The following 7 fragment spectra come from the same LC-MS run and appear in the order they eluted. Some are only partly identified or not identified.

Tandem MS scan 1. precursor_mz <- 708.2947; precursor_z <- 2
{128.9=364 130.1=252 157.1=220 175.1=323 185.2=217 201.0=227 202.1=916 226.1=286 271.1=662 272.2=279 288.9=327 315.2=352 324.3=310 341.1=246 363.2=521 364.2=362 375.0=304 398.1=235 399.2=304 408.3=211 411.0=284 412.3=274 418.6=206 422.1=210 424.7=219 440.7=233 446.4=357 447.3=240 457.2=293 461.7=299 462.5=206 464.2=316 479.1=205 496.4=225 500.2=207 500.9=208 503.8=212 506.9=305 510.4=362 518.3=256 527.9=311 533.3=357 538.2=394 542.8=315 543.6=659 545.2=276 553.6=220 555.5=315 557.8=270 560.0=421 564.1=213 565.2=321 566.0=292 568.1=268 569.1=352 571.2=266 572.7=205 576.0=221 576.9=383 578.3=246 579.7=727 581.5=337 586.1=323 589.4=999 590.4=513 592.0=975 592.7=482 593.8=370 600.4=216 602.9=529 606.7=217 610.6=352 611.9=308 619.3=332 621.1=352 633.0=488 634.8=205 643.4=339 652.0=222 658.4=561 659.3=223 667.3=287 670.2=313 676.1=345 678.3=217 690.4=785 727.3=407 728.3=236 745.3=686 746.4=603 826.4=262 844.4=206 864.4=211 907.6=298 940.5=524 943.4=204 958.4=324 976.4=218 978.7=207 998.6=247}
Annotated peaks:
* 363.2 = y3+ +SEK
* 589.4 = y5+ +PE
* 202.1 = b2+ +SN
* 658.4 = y6-H3PO4+
* 844.4 = y8-H3PO4+
* 185.2 = b2-NH3+
* 271.1 = b3-H2O+
* 457.2 = b5-NH3+
* 826.4 = b9-H3PO4+ or y7-NH3+
* 590.4 = y5+ 13C
* 659.3 = y6-H3PO4+ 13C
Top candidate: SNSANVSS[+79.9663]PESEK
Probability: 75%
Runners-up: SNSANVS[+79.9663]SPESEK - 20%
Source protein: Imitation switch two complex protein 1 (ITC1, P53125) | Location: 281-293 | Species: Saccharomyces cerevisiae

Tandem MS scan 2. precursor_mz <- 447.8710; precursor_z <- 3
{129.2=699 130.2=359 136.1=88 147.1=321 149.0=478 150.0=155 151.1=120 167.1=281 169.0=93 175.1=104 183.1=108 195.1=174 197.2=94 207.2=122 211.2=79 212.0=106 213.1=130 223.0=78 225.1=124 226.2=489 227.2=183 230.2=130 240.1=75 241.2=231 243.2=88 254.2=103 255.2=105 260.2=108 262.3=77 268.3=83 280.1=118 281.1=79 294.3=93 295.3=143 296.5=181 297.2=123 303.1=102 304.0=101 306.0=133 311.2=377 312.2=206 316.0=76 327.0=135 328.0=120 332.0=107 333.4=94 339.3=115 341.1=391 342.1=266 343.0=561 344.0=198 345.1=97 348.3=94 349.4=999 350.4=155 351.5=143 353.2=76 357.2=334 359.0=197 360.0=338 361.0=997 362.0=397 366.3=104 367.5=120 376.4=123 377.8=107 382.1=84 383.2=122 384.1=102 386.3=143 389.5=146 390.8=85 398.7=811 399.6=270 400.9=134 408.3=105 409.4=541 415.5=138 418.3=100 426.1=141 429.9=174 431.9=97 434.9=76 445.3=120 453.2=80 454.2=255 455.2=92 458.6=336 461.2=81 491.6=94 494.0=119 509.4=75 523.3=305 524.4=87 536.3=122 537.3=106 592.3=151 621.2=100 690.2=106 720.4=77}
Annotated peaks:
* 147.1 = y1+ +K
* 260.2 = y2+ +L
* 357.2 = y3+ +P
* 621.2 = y5+ +PS[+79.9663]
* 311.2 = y5++
* 129.2 = y1-H2O+
* 262.3 = y5-H3PO4++
* 240.1 = b2-H2O+
* 720.4 = b7-H3PO4+
* 361.0 = b6++ or b7-H3PO4++
* 458.6 = y7++ or y8-H3PO4++
* 415.5 = p-H3PO4+++
Top candidate: QEAPKS[+79.9663]PS[+79.9663]PLK
Probability: 98%
Bond coverage: 4 of 10 | Source protein: Coronin-like protein (CRN1, Q06440) | Location: 449-459 | Species: Saccharomyces cerevisiae

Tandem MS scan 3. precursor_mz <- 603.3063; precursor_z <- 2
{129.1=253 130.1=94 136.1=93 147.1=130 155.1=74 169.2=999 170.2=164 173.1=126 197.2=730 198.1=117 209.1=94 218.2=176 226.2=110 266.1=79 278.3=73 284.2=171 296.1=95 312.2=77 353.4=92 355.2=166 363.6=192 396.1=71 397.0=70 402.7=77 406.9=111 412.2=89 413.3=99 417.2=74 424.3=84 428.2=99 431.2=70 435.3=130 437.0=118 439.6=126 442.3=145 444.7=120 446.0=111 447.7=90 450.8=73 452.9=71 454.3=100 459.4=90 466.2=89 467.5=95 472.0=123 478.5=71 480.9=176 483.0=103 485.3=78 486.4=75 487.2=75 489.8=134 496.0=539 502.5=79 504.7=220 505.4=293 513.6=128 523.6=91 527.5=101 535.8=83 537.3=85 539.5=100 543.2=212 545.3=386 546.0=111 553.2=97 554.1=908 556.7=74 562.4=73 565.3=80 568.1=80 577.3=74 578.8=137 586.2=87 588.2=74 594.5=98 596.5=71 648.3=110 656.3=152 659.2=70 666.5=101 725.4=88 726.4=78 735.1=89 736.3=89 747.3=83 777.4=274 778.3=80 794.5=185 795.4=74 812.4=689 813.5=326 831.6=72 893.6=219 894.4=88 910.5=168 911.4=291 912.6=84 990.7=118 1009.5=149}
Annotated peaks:
* 147.1 = y1+ +K
* 218.2 = y2+ +A
* 355.2 = y3+ +H
* 442.3 = y4+ +S
* 543.2 = y5+ +T
* 656.3 = y6+ +I
* 412.2 = y7++ +S[+79.9663]
* 910.5 = y8+ +S
* 1009.5 = y9+ +V
* 197.2 = b2+ +VP
* 296.1 = b3+ +V
* 129.1 = y1-H2O+
* 725.4 = y7-H3PO4+
* 812.4 = y8-H3PO4+
* 911.4 = y9-H3PO4+
* 278.3 = b3-H2O+
* 565.3 = b6-H3PO4+
* 666.5 = b7-H3PO4+
* 169.2 = a2+
* 594.5 = p-H2O++
* 813.5 = y8-H3PO4+ 13C
* 912.6 = y9-H3PO4+ 13C
Top candidate: VPVSS[+79.9663]ITSHAK
Probability: 85%
Runners-up: VPVS[+79.9663]SITSHAK - 10%
Bond coverage: 9 of 10 | Source protein: Signal transduction protein MDG1 (MDG1, P53885) | Location: 284-294 | Species: Saccharomyces cerevisiae

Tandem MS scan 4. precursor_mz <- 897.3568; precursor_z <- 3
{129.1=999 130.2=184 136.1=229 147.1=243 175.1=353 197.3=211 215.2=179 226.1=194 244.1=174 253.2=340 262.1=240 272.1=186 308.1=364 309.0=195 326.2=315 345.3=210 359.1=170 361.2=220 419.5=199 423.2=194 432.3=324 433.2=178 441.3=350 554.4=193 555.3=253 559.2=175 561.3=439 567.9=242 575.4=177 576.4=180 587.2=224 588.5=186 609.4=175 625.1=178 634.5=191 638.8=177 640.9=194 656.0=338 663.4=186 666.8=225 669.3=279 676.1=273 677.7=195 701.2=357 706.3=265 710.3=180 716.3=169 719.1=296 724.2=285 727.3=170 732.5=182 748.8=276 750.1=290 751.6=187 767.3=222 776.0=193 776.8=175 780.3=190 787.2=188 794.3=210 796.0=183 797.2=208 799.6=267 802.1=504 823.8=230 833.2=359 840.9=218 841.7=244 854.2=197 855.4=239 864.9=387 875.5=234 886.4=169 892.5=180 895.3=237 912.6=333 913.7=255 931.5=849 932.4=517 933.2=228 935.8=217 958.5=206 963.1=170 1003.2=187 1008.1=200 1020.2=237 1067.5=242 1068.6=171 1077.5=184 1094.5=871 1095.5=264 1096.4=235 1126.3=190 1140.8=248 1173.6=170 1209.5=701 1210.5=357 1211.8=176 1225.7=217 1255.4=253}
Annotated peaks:
* 175.1 = y1+ +R
* 262.1 = y2+ +S
* 361.2 = y3+ +V
* 432.3 = y4+ +A
* 561.3 = y5+ +E
* 776.0 = y13++
* 833.2 = y14++ +D
* 656.0 = y17+++ +ADL
* 326.2 = b3+ +GMH
* 441.3 = b4+ +D
* 555.3 = b5+ +N
* 669.3 = b6+ +N
* 797.2 = b8+ +GA
* 1255.4 = b12+
* 750.1 = b14++ +KD
* 1008.1 = b18++
* 931.5 = y9-H3PO4+
* 1094.5 = y10-H3PO4+
* 308.1 = b3-H2O+
* 423.2 = b4-H2O+
* 780.3 = b8-NH3+
* 895.3 = b9-NH3+
* 1209.5 = y11-H3PO4+ or b23-H3PO4++
* 864.9 = p-H3PO4+++
* 136.1 = imm. Y
* 932.4 = y9-H3PO4+ 13C
* 1095.5 = y10-H3PO4+ 13C
Top candidate: GMHDNNGADLDDKDYGS[+79.9663]EDEAVSR
Probability: 98%
Bond coverage: 16 of 23 | Source protein: Something about silencing protein 10 (SAS10, Q12136) | Location: 461-484 | Species: Saccharomyces cerevisiae

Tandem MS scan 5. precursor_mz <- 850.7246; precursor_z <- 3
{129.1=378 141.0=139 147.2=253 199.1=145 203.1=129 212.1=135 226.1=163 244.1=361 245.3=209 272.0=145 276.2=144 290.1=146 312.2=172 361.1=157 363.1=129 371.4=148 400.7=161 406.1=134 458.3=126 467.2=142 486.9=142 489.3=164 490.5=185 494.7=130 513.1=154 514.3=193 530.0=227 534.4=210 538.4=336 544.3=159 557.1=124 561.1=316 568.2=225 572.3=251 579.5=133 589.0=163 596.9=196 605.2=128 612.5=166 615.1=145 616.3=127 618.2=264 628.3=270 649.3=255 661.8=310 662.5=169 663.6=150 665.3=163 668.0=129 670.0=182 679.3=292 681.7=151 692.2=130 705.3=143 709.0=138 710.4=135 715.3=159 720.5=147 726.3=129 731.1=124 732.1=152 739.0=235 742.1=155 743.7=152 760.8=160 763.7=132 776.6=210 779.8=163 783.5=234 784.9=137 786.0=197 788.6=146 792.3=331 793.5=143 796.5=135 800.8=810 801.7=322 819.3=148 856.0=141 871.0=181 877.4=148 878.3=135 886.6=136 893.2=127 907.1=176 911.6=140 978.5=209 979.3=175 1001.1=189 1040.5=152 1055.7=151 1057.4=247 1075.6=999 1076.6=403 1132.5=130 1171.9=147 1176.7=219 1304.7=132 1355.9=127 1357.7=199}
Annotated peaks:
* 363.1 = y3+ +TSR
* 561.1 = y5+ +PT
* 662.5 = y6+ +T
* 776.6 = y7+ +N
* 877.4 = y8+ +T
* 978.5 = y9+ +T
* 1075.6 = y10+ +P
* 538.4 = y10++
* 1176.7 = y11+ +T
* 589.0 = y11++
* 1304.7 = y12+ +Q
* 290.1 = b3+ +SSD
* 361.1 = b4+ +A
* 489.3 = b5+ +K
* 572.3 = b6-H3PO4+
* 788.6 = b16-H3PO4++
* 147.2 = a2+
* 726.3 = b8-H3PO4+ or y13++
* 1076.6 = y10+ 13C
Top candidate: SSDAKT[+79.9663]PGSSTFQTPTTNTPTTSR
Probability: 75%
Runners-up: SSDAKTPGS[+79.9663]STFQTPTTNTPTTSR - 5%; SSDAKTPGSS[+79.9663]TFQTPTTNTPTTSR - 5%
Source protein: DNA polymerase alpha subunit B (POL12, P38121) | Location: 172-195 | Species: Saccharomyces cerevisiae

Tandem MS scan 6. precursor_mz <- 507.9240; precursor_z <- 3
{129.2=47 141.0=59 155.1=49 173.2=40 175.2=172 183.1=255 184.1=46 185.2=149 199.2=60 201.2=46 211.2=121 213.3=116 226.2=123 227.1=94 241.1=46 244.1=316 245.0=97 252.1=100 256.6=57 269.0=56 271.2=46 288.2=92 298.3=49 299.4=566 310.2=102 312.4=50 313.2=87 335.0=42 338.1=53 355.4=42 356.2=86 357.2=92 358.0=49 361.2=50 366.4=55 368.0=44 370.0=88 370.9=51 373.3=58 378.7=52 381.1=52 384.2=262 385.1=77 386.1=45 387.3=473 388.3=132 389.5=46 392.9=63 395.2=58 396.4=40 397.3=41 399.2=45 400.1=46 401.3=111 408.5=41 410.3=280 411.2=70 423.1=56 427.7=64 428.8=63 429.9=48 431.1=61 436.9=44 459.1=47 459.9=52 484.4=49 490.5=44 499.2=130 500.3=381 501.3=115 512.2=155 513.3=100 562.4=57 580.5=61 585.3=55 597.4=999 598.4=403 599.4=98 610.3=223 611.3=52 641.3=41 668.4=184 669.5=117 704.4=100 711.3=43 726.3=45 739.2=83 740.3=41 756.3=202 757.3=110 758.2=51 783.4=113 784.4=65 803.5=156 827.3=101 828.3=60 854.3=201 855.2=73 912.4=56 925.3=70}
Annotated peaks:
* 175.2 = y1+ +R
* 288.2 = y2+ +I
* 387.3 = y3+ +V
* 500.3 = y4+ +I
* 597.4 = y5+ +P
* 299.4 = y5++
* 668.4 = y6+ +A
* 783.4 = y7+ +D
* 912.4 = y8+ +E
* 244.1 = b2+ +RS
* 610.3 = b5+ +S[+79.9663]AQ
* 739.2 = b6+ +E
* 370.0 = b6++
* 854.3 = b7+ +D
* 427.7 = b7++
* 925.3 = b8+ +A
* 271.2 = y2-NH3+
* 226.2 = b2-H2O+
* 313.2 = b3-H3PO4+
* 384.2 = b4-H3PO4+
* 256.6 = b5-H3PO4++
* 641.3 = b6-H3PO4+
* 756.3 = b7-H3PO4+
* 378.7 = b7-H3PO4++
* 827.3 = b8-H3PO4+
* 385.1 = b4-H3PO4+ 13C
* 388.3 = y3+ 13C
* 501.3 = y4+ 13C
* 598.4 = y5+ 13C
* 611.3 = b5+ 13C
* 740.3 = b6+ 13C
* 757.3 = b7-H3PO4+ 13C
* 784.4 = y7+ 13C
* 828.3 = b8-H3PO4+ 13C
* 855.2 = b7+ 13C
Top candidate: RSS[+79.9663]AQEDAPIVIR
Probability: 90%
Runners-up: RS[+79.9663]SAQEDAPIVIR - 10%
Bond coverage: 9 of 12 | Source protein: Bromodomain-containing factor 1 (BDF1, P35817) | Location: 268-280 | Species: Saccharomyces cerevisiae

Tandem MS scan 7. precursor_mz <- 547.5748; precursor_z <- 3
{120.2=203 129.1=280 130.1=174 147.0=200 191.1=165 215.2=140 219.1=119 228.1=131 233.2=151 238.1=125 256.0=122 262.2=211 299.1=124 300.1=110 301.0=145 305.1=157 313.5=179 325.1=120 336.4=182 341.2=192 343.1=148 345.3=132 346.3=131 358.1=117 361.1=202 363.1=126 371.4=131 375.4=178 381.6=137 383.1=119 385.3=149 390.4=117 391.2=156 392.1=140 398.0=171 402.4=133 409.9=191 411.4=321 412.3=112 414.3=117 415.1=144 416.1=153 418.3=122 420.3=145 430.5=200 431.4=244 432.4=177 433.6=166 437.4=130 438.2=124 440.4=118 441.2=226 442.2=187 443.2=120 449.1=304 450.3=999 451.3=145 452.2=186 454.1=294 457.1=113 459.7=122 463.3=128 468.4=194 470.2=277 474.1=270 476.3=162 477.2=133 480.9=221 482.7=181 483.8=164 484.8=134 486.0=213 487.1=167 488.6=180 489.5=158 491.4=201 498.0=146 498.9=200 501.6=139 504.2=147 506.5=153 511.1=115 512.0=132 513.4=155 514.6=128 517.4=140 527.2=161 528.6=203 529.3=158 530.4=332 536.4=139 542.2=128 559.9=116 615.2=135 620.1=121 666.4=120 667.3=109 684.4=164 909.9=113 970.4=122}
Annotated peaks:
* 147.0 = y1+ +K
* 341.2 = y3+ +HG
* 470.2 = y4+ +E
* 684.4 = y6+ +TL
* 970.4 = y9+ +GND
* 486.0 = y9++
* 219.1 = b2+ +FA
* 480.9 = b10-H3PO4++
* 191.1 = a2+
* 358.1 = a3+
Top candidate: FAS[+79.9663]DAVGNDTLEHGK
Probability: 98%
Bond coverage: 6 of 14 | Source protein: NAD-specific glutamate dehydrogenase (GDH2, P33327) | Location: 148-162 | Species: Saccharomyces cerevisiae

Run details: The origin of the sample is Saccharomyces cerevisiae. Peptides were generated by digestion with trypsin. The instrument used was Orbitrap Fusion Lumos. Fragment tolerance: 0.5 m/z.